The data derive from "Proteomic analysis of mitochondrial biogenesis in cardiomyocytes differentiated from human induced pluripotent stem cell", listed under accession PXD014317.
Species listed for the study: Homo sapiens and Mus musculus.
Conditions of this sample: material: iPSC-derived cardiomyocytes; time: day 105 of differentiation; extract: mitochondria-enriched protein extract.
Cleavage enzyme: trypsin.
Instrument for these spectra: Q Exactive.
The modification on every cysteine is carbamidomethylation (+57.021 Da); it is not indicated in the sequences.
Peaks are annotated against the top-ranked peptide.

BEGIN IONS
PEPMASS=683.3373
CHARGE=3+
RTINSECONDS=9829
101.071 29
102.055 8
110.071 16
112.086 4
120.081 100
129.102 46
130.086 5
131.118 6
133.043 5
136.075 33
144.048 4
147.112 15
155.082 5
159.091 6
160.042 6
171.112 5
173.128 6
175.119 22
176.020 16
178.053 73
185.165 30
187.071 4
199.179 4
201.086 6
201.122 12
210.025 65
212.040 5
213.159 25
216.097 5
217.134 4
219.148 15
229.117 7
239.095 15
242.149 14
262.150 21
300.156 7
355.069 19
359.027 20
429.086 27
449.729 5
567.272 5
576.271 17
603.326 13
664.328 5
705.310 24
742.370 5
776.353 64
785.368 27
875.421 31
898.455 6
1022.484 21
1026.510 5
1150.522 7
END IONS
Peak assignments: y1 +R = 175.119, y2 +S = 262.150, y5 +NAE = 576.271, y6 +E = 705.310, y7 +A = 776.353, y8 +V = 875.421, y9 +F = 1022.484, b2 +VL = 213.159, b8 = 785.368, b9 +I = 898.455, b10 +Q = 1026.510, y10-NH3^2 = 567.272, a2 = 185.165, int. VA = 171.112, int. DA = 187.071, int. AE = 201.086, int. IQ = 242.149, int. GEI = 300.156, immonium Q = 101.071, immonium E = 102.055, immonium R-NH3 = 112.086, immonium F = 120.081
Interpretation: VLAEDAGEIQFVAENAESR
Certainty: almost certain, 99%
Alternative assignments: n/a
PTMs: none
Precursor error: +2.1 ppm
Intensity explained: 50%
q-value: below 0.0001
From protein: Obscurin (OBSCN, Q5VST9)
Position in protein: 2262-2280
Taxon: Homo sapiens
Measured neutral mass: 2046.990 Da
Residues the ladder does not order: V1-L2, A3-E8, N15-E17